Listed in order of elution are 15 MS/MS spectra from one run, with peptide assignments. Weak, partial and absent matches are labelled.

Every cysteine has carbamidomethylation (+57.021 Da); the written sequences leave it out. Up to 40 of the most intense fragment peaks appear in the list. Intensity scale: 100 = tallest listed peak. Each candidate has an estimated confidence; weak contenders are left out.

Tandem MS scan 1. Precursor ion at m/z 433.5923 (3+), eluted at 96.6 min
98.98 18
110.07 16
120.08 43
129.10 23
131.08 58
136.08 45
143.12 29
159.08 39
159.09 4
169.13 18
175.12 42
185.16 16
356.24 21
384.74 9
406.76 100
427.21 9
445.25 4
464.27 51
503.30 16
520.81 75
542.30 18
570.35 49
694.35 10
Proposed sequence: SAVLDTPVAIRR with an M+1 precursor
Probability: 0.99
Ions assigned:
98.98 18 ?
110.07 16 ?
120.08 43 ?
129.10 23 ?
131.08 58 a2
136.08 45 ?
143.12 29 ?
159.08 39 b2
159.09 4 ?
169.13 18 ?
175.12 42 y1
185.16 16 ?
356.24 21 y6++
384.74 9 ?
406.76 100 y7++
427.21 9 ?
445.25 4 ?
464.27 51 y8++
503.30 16 ?
520.81 75 y9++
542.30 18 ?
570.35 49 y10++
694.35 10 ?

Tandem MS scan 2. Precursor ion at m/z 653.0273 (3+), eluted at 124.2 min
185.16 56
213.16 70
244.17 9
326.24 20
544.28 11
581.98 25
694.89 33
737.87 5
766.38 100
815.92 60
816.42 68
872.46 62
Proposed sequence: VLLVGSGKEEALGDRAWR with an M+1 precursor
Probability: 0.30
Other contenders: VLLVGSGKDEALGERAWR with an M+1 precursor (0.25); another sequence or form (0.45)
The evidence is split between these peptides.
Ions assigned under the best match:
185.16 56 a2
213.16 70 b2
244.17 9 ?
326.24 20 b3
544.28 11 y15+++
581.98 25 y16+++
694.89 33 ?
737.87 5 y13++
766.38 100 y14++
815.92 60 y15++
816.42 68 y15++ isotope
872.46 62 y16++

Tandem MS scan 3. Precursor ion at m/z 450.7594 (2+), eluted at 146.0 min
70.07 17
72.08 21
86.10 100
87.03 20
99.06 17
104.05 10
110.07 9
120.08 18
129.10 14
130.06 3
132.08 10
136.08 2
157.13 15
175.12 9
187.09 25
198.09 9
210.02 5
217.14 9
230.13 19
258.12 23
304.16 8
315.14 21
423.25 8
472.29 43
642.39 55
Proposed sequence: AWGLPISR with an M+1 precursor
Probability: 0.95
Ions assigned:
70.07 17 immonium P
72.08 21 ?
86.10 100 immonium L/I
87.03 20 ?
99.06 17 ?
104.05 10 ?
110.07 9 ?
120.08 18 ?
129.10 14 ?
130.06 3 ?
132.08 10 ?
136.08 2 ?
157.13 15 ?
175.12 9 y1
187.09 25 ?
198.09 9 ?
210.02 5 ?
217.14 9 ?
230.13 19 a2
258.12 23 b2
304.16 8 ?
315.14 21 b3
423.25 8 ?
472.29 43 y4
642.39 55 y6

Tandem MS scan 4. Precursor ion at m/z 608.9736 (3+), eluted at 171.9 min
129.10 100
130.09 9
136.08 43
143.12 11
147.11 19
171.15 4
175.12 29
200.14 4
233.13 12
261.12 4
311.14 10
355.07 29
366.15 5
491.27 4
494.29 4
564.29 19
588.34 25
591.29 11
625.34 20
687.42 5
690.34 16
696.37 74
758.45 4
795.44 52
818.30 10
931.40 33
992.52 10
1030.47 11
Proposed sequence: GTEDDKN(deam)GIVVAMYALK
Probability: 0.80
Other contenders: another sequence or form (0.20)
Ions assigned:
129.10 100 y1-H2O
130.09 9 y1-NH3
136.08 43 immonium Y
143.12 11 ?
147.11 19 y1
171.15 4 ?
175.12 29 ?
200.14 4 ?
233.13 12 ?
261.12 4 ?
311.14 10 ?
355.07 29 ?
366.15 5 int(AMY)
491.27 4 ?
494.29 4 y4
564.29 19 ?
588.34 25 ?
591.29 11 ?
625.34 20 y5
687.42 5 ?
690.34 16 ?
696.37 74 y6
758.45 4 ?
795.44 52 y7
818.30 10 ?
931.40 33 b9
992.52 10 ?
1030.47 11 b10

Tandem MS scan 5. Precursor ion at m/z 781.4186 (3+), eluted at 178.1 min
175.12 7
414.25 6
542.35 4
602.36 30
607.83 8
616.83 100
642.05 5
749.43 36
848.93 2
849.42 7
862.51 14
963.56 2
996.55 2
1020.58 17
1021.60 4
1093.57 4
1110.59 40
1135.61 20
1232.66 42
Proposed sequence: KWVKPEDLNPN(deam)GTLFGGSLLR
Probability: 0.40
Other contenders: another sequence or form (0.60)
Ions assigned:
175.12 7 y1
414.25 6 b3
542.35 4 b4
602.36 30 y6
607.83 8 y12-H2O++
616.83 100 y12++
642.05 5 ?
749.43 36 y7
848.93 2 ?
849.42 7 ?
862.51 14 y8
963.56 2 y9
996.55 2 b8
1020.58 17 y10
1021.60 4 ?
1093.57 4 b9-NH3
1110.59 40 b9
1135.61 20 y11
1232.66 42 y12

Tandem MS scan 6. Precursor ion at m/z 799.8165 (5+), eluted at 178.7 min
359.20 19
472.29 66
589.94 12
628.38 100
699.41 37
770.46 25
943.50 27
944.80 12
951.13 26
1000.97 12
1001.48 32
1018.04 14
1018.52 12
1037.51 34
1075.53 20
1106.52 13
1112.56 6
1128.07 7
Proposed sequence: FLDETIDDYHHLRDLPAKPGTSQLSPYLAAGVISPR with an M+2 precursor
Probability: 0.60
Other contenders: another sequence or form (0.40)
Ions assigned:
359.20 19 y3
472.29 66 y4
589.94 12 ?
628.38 100 y6
699.41 37 y7
770.46 25 y8
943.50 27 ?
944.80 12 ?
951.13 26 ?
1000.97 12 ?
1001.48 32 ?
1018.04 14 ?
1018.52 12 ?
1037.51 34 b27+++
1075.53 20 ?
1106.52 13 ?
1112.56 6 ?
1128.07 7 ?

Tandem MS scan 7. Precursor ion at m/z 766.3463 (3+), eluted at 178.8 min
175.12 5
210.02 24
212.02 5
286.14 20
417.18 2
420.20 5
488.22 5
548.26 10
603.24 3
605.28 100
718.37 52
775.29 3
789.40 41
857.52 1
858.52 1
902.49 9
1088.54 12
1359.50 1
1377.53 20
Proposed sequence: GDIMADGPSTDM(ox)GELALGQNMR with an M+2 precursor
Probability: 0.90
Ions assigned:
175.12 5 y1
210.02 24 ?
212.02 5 ?
286.14 20 b3
417.18 2 b4
420.20 5 y3
488.22 5 b5
548.26 10 y4
603.24 3 b6
605.28 100 y5
718.37 52 y6
775.29 3 ?
789.40 41 y7
857.52 1 ?
858.52 1 ?
902.49 9 y8
1088.54 12 y10
1359.50 1 ?
1377.53 20 ?

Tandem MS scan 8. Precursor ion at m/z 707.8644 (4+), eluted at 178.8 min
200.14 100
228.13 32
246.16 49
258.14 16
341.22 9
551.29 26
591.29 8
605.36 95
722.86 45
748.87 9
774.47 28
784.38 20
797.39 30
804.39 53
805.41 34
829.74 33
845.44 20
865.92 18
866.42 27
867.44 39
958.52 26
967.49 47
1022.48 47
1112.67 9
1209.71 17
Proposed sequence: NLLTGYKTETVYGADDKLDDVILDR with an M+1 precursor
Probability: 0.90
Ions assigned:
200.14 100 a2
228.13 32 b2
246.16 49 ?
258.14 16 ?
341.22 9 b3
551.29 26 ?
591.29 8 ?
605.36 95 ?
722.86 45 y13++
748.87 9 ?
774.47 28 ?
784.38 20 ?
797.39 30 ?
804.39 53 y14++
805.41 34 ?
829.74 33 y22+++
845.44 20 y7
865.92 18 ?
866.42 27 ?
867.44 39 y23+++
958.52 26 y8
967.49 47 ?
1022.48 47 ?
1112.67 9 ?
1209.71 17 ?

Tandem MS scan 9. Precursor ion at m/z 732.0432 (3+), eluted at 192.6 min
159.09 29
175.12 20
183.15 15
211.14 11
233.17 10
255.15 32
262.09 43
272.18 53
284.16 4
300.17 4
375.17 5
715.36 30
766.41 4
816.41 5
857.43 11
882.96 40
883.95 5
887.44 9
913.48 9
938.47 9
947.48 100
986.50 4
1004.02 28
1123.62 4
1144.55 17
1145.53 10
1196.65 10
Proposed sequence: WLEGNAAGRDPLFYTVIDR with an M+1 precursor
Probability: 0.90
Ions assigned:
159.09 29 immonium W
175.12 20 y1
183.15 15 int(PL-CO)
211.14 11 int(PL)
233.17 10 ?
255.15 32 ?
262.09 43 ?
272.18 53 a2
284.16 4 ?
300.17 4 b2
375.17 5 ?
715.36 30 ?
766.41 4 y6
816.41 5 ?
857.43 11 ?
882.96 40 y16++
883.95 5 ?
887.44 9 b16-NH3++
913.48 9 y7
938.47 9 y17-H2O++
947.48 100 y17++
986.50 4 ?
1004.02 28 y18++
1123.62 4 y9
1144.55 17 ?
1145.53 10 ?
1196.65 10 ?

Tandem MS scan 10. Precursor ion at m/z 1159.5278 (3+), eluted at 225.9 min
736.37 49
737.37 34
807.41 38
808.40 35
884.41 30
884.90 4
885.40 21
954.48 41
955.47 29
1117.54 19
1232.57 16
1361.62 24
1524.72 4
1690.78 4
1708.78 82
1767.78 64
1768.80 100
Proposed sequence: LHTELGYGDGYGSTSGLPFYEN(deam)YFAGGFNSVR
Probability: 0.60
Other contenders: another sequence or form (0.40)
Ions assigned:
736.37 49 y7
737.37 34 ?
807.41 38 y8
808.40 35 ?
884.41 30 ?
884.90 4 y15++
885.40 21 ?
954.48 41 y9
955.47 29 ?
1117.54 19 y10
1232.57 16 y11
1361.62 24 y12
1524.72 4 ?
1690.78 4 b17-H2O
1708.78 82 b17
1767.78 64 ?
1768.80 100 y15

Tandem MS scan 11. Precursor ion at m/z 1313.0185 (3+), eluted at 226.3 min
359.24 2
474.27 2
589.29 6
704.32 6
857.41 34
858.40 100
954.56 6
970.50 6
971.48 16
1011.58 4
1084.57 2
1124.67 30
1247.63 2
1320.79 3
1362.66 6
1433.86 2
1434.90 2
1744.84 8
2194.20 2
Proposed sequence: IAITEANKLGIPVIGVVDTNSSPEGVDYIIPGN(deam)DDAIR
Probability: 0.90
Ions assigned:
359.24 2 y3
474.27 2 y4
589.29 6 y5
704.32 6 y6
857.41 34 ?
858.40 100 y8
954.56 6 b9
970.50 6 ?
971.48 16 y9
1011.58 4 b10
1084.57 2 y10
1124.67 30 b11
1247.63 2 y11
1320.79 3 b13
1362.66 6 y12
1433.86 2 b14
1434.90 2 ?
1744.84 8 y16
2194.20 2 ?

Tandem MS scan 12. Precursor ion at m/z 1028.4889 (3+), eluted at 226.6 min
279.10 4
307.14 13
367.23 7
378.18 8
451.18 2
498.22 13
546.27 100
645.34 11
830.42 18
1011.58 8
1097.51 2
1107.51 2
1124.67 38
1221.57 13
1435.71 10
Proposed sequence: LDYTAYDTAYDIGAITLNNYGQVPAACK with an M+2 precursor
Probability: 0.70
Other contenders: LDYTAYDTAYDIGSISLNNYGQVPAACK (0.20)
The evidence is split between these peptides.
Ions assigned under the best match:
279.10 4 int(DY)
307.14 13 y2
367.23 7 ?
378.18 8 y3
451.18 2 int(DYTA)
498.22 13 ?
546.27 100 y5
645.34 11 y6
830.42 18 y8
1011.58 8 ?
1097.51 2 ?
1107.51 2 y10
1124.67 38 ?
1221.57 13 y11
1435.71 10 y13

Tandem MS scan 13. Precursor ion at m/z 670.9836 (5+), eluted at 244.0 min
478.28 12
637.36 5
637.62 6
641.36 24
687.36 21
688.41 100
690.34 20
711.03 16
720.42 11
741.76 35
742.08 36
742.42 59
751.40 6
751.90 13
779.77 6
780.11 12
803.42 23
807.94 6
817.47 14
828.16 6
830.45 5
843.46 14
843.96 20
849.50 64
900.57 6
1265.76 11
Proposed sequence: MKTTLDLPLLPLRDVVVYPHM(ox)VIPLFVGR with an M+2 precursor
Probability: 0.90
Ions assigned:
478.28 12 y4
637.36 5 ?
637.62 6 ?
641.36 24 y11++
687.36 21 ?
688.41 100 y6
690.34 20 b6
711.03 16 ?
720.42 11 ?
741.76 35 y19+++
742.08 36 ?
742.42 59 ?
751.40 6 ?
751.90 13 ?
779.77 6 ?
780.11 12 ?
803.42 23 b7
807.94 6 ?
817.47 14 ?
828.16 6 ?
830.45 5 ?
843.46 14 ?
843.96 20 ?
849.50 64 y22+++
900.57 6 y8
1265.76 11 ?

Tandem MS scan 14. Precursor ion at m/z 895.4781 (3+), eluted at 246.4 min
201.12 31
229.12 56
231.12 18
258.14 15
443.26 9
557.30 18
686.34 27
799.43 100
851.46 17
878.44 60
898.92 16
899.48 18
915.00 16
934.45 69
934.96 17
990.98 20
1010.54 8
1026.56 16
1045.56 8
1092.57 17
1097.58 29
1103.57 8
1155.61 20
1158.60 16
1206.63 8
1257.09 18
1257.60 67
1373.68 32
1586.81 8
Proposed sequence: DLAESFGLDKPAGALVAQVLENGPAAK with an M+3 precursor
Probability: 0.90
Ions assigned:
201.12 31 a2
229.12 56 b2
231.12 18 ?
258.14 15 ?
443.26 9 y5
557.30 18 y6
686.34 27 y7
799.43 100 y8
851.46 17 ?
878.44 60 ?
898.92 16 ?
899.48 18 ?
915.00 16 ?
934.45 69 ?
934.96 17 ?
990.98 20 ?
1010.54 8 ?
1026.56 16 y10
1045.56 8 ?
1092.57 17 ?
1097.58 29 y11
1103.57 8 ?
1155.61 20 ?
1158.60 16 ?
1206.63 8 ?
1257.09 18 ?
1257.60 67 ?
1373.68 32 ?
1586.81 8 ?

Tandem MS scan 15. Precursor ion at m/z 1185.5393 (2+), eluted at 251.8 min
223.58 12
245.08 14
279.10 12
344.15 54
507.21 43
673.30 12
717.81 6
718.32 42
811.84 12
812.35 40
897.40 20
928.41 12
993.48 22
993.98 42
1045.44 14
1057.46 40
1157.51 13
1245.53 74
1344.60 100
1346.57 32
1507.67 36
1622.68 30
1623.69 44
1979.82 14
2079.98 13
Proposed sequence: GMPDDMREIAEVYDLDEVLAS with an M+2 precursor
Probability: 0.90
Ions assigned:
223.58 12 ?
245.08 14 ?
279.10 12 ?
344.15 54 int(DLD)
507.21 43 int(EVYD)
673.30 12 ?
717.81 6 ?
718.32 42 ?
811.84 12 b14++
812.35 40 b14++ isotope
897.40 20 ?
928.41 12 ?
993.48 22 ?
993.98 42 ?
1045.44 14 b9
1057.46 40 ?
1157.51 13 ?
1245.53 74 b11
1344.60 100 b12
1346.57 32 ?
1507.67 36 b13
1622.68 30 b14
1623.69 44 b14 isotope
1979.82 14 b17
2079.98 13 ?

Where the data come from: Sample: Pseudomonas putida KT2440. Recorded for this sample: strain: PaW85 (KT2440 isogenic); material: whole cells; genotype: truA deletion; medium: M9 glucose + casamino acids; time: mid-log phase. Digestion enzyme: trypsin. Instrument = LTQ Orbitrap XL.